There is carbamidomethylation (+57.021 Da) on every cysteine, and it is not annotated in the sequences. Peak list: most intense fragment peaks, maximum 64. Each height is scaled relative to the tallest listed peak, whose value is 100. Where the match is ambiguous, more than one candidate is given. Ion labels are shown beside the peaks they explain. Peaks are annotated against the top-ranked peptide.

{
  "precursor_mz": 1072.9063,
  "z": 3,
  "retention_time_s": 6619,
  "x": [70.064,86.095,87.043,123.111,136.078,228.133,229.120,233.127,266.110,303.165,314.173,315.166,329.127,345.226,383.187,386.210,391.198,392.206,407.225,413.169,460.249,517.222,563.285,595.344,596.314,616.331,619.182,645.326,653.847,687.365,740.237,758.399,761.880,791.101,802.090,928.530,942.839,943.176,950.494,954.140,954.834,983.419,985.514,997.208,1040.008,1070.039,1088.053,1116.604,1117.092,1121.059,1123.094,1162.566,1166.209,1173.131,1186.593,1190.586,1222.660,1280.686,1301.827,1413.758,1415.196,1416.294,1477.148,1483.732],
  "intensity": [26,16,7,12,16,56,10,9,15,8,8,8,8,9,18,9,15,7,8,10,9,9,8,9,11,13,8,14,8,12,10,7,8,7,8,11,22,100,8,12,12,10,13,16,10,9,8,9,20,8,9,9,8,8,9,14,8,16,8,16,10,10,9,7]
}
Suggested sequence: unknown
Observed mass: 3215.697 Da

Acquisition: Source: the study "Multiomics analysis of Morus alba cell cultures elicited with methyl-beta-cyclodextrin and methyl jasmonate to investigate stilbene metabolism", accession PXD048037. The sample is from Morus alba. Morus alba cell suspension cultures were elicited with methyl-beta-cyclodextrin plus methyl jasmonate to study stilbene biosynthesis. Elicited and control cultures were sampled over a time course, and label-free proteomics was run at 24, 48 and 72 hours alongside RNA-seq used to reannotate the genome. Recorded for this sample: material: suspension culture cells; extract: total protein, phenol extraction, tryptic digest; time: 72 h. Enzyme used for proteolysis: trypsin. Spectra were recorded on 6550 iFunnel Q-TOF LC/MS using CID fragmentation.